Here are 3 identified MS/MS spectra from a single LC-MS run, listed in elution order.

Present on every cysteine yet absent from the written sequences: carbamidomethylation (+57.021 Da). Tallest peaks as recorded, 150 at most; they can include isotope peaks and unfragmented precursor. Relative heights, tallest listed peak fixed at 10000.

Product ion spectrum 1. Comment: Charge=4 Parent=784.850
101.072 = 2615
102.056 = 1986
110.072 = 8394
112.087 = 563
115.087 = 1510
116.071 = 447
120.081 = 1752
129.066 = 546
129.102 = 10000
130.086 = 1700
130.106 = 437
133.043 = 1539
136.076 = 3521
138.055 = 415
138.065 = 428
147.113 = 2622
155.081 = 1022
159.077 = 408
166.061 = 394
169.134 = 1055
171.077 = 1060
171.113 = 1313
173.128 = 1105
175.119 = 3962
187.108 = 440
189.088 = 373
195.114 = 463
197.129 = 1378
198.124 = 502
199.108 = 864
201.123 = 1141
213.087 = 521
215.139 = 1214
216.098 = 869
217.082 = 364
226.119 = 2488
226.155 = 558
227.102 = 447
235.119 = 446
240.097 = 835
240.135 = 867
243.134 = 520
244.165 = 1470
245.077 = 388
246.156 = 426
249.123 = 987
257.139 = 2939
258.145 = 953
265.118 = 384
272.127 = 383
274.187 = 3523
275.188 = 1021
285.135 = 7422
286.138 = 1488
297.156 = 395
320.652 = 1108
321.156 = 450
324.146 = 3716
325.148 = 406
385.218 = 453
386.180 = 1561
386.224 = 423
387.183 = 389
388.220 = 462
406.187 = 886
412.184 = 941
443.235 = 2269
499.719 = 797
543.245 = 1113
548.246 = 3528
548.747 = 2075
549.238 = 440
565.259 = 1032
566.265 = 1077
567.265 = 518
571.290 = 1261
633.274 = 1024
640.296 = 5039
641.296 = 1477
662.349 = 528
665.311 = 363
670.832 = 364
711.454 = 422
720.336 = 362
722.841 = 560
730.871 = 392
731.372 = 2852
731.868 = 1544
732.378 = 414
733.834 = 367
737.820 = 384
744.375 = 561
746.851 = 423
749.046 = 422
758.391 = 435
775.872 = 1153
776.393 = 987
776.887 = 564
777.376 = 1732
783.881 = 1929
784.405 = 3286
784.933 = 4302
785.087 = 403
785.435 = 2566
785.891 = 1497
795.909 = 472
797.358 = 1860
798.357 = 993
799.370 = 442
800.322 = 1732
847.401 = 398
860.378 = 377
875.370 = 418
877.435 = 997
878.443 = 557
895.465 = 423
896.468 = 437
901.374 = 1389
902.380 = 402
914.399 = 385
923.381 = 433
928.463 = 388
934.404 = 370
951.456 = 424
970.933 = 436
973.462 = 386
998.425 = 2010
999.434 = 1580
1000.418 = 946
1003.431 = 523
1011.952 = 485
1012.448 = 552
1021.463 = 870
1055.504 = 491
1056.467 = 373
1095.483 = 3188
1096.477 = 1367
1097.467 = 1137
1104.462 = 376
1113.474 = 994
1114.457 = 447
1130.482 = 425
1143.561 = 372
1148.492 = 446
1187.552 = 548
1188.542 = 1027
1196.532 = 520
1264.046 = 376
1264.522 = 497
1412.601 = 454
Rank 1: HFTPQADLSSTSQDHASETPPTCPHCAR isolated at M+1 (0.90)
Chemical formula: C129H195N41O47S2
Intensity explained: 41%
Cleavages seen: 15 of 27
From protein: Zinc finger protein 398 (ZNF398, Q8TD17)
Residues: 378-405
Neutral mass: 3135.371 Da (M+1 peak)
Assignments: immonium H 110.072 | b2 285.135 | y5 640.296 | y1 175.119 | y9^2 548.246 | y9 1095.483 | a2 257.139 | immonium Q 101.072 | y9^2+i 548.747 | y8 998.425 | immonium E 102.056 | b7 797.358 | immonium F 120.081 | y6 800.322 | y8+i 999.434 | b3 386.180 | immonium C(cam) 133.043 | b2+i 286.138 | y5+i 641.296 | y7 901.374 | y9+i 1096.477 | y4 543.245 | y5^2 320.652 | y20^2 1113.474 | b7+i 798.357 | a2+i 258.145 | internal-PQAD 412.184 | y3 406.187 | y8^2 499.719 | immonium R-NH3 112.087 | b19-H2O^2+i 1012.448 | y10 1196.532 | b19-H2O^2 1011.952 | y12 1412.601 | y5^2+i 321.156 | y16-H2O^2 923.381 | y2 246.156 | y7+i 902.380 | internal-PQA 297.156 | b3+i 387.183 | y4^2 272.127 | y20-H2O^2 1104.462 | b6-NH3 665.311

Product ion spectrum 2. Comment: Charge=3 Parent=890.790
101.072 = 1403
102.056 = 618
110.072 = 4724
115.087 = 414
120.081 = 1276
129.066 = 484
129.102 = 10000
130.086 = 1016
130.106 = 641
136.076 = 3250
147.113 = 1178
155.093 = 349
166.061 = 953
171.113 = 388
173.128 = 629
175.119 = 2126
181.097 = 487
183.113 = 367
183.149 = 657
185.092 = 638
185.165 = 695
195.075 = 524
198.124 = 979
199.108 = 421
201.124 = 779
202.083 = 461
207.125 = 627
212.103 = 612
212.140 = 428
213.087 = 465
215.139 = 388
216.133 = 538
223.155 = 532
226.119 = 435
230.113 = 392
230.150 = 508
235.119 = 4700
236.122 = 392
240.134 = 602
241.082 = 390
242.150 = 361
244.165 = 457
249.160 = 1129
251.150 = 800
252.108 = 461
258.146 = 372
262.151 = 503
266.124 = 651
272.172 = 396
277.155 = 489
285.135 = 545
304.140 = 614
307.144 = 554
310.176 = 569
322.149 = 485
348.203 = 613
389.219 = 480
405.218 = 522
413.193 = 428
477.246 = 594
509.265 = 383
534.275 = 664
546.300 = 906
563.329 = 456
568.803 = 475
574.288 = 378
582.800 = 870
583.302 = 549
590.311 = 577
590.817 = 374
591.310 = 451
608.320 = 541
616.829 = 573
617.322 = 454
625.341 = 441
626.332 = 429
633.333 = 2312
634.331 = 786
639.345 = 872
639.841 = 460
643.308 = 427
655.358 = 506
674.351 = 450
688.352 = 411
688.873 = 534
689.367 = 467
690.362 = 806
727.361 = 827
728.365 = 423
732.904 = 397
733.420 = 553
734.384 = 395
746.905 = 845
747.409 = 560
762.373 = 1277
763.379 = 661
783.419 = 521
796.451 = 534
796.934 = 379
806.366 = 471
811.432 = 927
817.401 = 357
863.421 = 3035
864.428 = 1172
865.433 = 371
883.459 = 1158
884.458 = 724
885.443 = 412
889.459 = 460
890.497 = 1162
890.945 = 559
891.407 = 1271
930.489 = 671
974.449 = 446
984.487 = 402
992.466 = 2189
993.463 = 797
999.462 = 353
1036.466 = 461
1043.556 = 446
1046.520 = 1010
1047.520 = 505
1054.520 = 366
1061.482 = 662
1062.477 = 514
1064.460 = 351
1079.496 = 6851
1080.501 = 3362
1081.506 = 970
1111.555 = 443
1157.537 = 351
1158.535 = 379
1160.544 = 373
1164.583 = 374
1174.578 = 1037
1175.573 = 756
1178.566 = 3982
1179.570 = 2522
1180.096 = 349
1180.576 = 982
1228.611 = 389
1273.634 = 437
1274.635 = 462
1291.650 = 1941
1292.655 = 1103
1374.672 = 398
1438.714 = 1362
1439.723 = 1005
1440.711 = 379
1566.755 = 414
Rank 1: KSPHLEKFHQFLVSETESGNISR (0.99)
Chemical formula: C118H184N34O37
Intensity explained: 54%
Cleavages seen: 13 of 22
From protein: RNA cytosine C(5)-methyltransferase NSUN2 (NSUN2, Q08J23)
Residues: 138-160
Neutral mass: 2669.348 Da
Assignments: y10 1079.496 | immonium H 110.072 | internal-PH 235.119 | y11 1178.566 | y10+i 1080.501 | y8 863.421 | y11+i 1179.570 | y6 633.333 | y9 992.466 | y1 175.119 | y12 1291.650 | immonium Q 101.072 | y13 1438.714 | y7 762.373 | immonium F 120.081 | y8+i 864.428 | y12+i 1292.655 | y13+i 1439.723 | y11+2i 1180.576 | b2-H2O 198.124 | y10+2i 1081.506 | y5 546.300 | b12^2 746.905 | b11^2 690.362 | internal-HL 251.150 | y9+i 993.463 | y6+i 634.331 | internal-IS 201.124 | y10-H2O 1061.482 | y7+i 763.379 | internal-HQ 266.124 | internal-SP 185.092 | internal-IS-CO 173.128 | internal-PH-CO 207.125 | immonium E 102.056 | internal-SPH-H2O 304.140 | internal-PHL 348.203 | internal-EK-H2O 240.134 | internal-PHLE 477.246 | b10^2 616.829 | b12^2+i 747.409 | internal-FH 285.135 | b10-NH3^2 608.320 | b2 216.133 | internal-HL-CO 223.155 | y10-H2O+i 1062.477 | internal-EK-CO 230.150 | y2 262.151 | internal-SPH 322.149 | internal-QFL 389.219 | y12-NH3 1274.635 | b5 563.329 | y9-H2O 974.449 | y12-H2O 1273.634 | internal-FHQ 413.193 | b2-NH3 199.108 | internal-PH+i 236.122 | y11-H2O 1160.544 | internal-EK 258.146 | y8+2i 865.433 | internal-IS-H2O 183.113 | y18^2 1054.520

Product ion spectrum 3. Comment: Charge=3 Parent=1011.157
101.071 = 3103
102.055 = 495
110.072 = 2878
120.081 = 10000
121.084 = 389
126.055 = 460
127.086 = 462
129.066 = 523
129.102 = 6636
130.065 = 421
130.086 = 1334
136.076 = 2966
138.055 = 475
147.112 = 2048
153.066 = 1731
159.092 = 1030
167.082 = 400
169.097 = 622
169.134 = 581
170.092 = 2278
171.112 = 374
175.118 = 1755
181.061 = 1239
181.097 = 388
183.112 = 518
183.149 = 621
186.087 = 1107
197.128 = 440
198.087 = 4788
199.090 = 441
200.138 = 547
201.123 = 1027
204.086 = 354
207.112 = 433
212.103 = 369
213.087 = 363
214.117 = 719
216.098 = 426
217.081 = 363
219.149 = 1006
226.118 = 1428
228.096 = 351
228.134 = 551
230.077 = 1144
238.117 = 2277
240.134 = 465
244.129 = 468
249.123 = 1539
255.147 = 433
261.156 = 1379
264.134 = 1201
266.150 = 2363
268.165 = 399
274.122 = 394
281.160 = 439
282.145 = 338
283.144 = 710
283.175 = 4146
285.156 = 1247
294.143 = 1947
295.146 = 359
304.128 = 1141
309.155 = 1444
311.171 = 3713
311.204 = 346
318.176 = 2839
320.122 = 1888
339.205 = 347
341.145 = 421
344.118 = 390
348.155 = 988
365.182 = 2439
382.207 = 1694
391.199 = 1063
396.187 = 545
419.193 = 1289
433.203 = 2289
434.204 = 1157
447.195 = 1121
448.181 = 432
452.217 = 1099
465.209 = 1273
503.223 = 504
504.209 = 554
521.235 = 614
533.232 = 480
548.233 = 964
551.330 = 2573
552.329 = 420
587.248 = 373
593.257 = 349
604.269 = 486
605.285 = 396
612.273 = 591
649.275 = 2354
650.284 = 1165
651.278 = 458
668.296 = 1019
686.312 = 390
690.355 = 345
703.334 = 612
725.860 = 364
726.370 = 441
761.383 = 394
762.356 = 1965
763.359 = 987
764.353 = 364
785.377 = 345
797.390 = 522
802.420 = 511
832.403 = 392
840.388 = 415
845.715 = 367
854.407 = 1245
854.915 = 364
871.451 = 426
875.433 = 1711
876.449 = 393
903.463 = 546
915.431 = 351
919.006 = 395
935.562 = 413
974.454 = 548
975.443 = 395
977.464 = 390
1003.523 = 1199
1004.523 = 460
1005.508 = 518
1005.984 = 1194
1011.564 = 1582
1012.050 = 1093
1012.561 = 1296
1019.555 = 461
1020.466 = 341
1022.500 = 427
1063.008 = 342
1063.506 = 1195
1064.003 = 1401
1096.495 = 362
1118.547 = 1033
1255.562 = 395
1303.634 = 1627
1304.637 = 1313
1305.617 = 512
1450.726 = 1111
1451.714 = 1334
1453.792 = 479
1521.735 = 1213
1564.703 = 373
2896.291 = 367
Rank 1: [+42.0106]-M[+15.9949]NLASSFVNGFVNAAFGQDKLLTDDGNK (0.99)
Chemical formula: C132H203N35O45S
Intensity explained: 33%
Cleavages seen: 15 of 27
From protein: 26S proteasome non-ATPase regulatory subunit 2 (PSMD2, Q13200)
Residues: 370-397
Neutral mass: 3030.449 Da
Assignments: immonium F 120.081 | y1-H2O 129.102 | immonium Q 101.071 | y3 318.176 | y6 649.275 | y4 433.203 | y1 147.112 | y7 762.356 | y8 875.433 | y12 1303.634 | y2 261.156 | y1-NH3 130.086 | y12+i 1304.637 | internal-VNA 285.156 | y14 1521.735 | y9 1003.523 | y6+i 650.284 | y4+i 434.204 | y13 1450.726 | y10 1118.547 | y7+i 763.359 | y5 548.233 | y17^2 903.463 | y19^2 1005.508 | y2-NH3 244.129 | y9+i 1004.523 | internal-FGQD 448.181 | y14^2 761.383 | immonium F+i 121.084 | b15-NH3 1564.703 | y13^2 725.860

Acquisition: Taxonomy: Homo sapiens. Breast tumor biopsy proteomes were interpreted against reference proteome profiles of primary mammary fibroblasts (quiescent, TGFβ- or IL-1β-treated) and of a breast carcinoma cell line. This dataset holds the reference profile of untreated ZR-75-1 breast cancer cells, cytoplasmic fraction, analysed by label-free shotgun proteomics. Conditions of this sample: strain: ZR-75-1; material: cultured breast cancer cells; health: breast carcinoma cell line; method: label-free LC-MS/MS, Q Exactive. The proteins had been digested by trypsin. Fragmentation: HCD.